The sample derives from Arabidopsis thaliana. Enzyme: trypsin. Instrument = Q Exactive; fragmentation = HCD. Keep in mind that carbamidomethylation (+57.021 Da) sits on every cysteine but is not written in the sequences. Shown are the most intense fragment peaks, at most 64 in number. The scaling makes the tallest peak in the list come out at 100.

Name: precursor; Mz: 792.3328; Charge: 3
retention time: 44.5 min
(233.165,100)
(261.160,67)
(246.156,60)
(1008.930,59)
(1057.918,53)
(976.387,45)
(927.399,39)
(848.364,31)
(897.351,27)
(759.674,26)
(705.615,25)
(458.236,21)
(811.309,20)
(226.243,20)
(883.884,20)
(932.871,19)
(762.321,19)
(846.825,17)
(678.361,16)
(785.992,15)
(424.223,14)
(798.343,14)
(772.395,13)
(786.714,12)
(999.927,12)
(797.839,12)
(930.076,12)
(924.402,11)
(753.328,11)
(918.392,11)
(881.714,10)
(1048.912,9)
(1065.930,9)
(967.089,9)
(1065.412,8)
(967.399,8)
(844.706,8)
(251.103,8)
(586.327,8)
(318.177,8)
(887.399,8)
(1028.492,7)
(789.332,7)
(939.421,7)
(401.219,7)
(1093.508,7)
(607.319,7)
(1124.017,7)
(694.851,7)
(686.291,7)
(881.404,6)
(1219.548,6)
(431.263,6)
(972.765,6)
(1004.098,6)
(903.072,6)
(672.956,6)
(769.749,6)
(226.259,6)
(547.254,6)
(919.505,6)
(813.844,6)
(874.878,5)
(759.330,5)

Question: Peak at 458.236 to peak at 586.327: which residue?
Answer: The gap comes to 128.091. The residue that fits is lysine (K), residue mass 128.095.

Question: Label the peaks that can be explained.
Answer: y2+ +AR 246.156; y4+ +PD 458.236; y5+ +K 586.327; y7+ +GE 772.395; y14++ 811.309; y15++ +A 846.825; y16++ +T 897.351; y17++ +A 932.871; y18++ +S 976.387; y19++ +Y 1057.918; y19+++ 705.615; b2+ +FL 261.160; b3+ +Y 424.223; b19++ 1065.412; y10-H3PO4+ 1093.508; y10-H3PO4++ 547.254; y14-H3PO4++ 762.321; y15-H3PO4++ 797.839; y16-H3PO4++ 848.364; y17-H3PO4++ 883.884; y18-H3PO4++ 927.399; y19-H3PO4++ 1008.930; y19-H2O++ 1048.912; a2+ 233.165; prec-H3PO4+++ 759.674; int YS 251.103; y15-H3PO4++ isotope 798.343

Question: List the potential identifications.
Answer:
1. FLYSATAGEEDHS(ph)DGEKPDAR | 99%
Likely co-fragmented peptide: KGELADGEVEKDDDSEVQIGNK (3+), giving y3+ 318.177; y4+ 431.263; b10+ 1028.492; y11+ 1219.548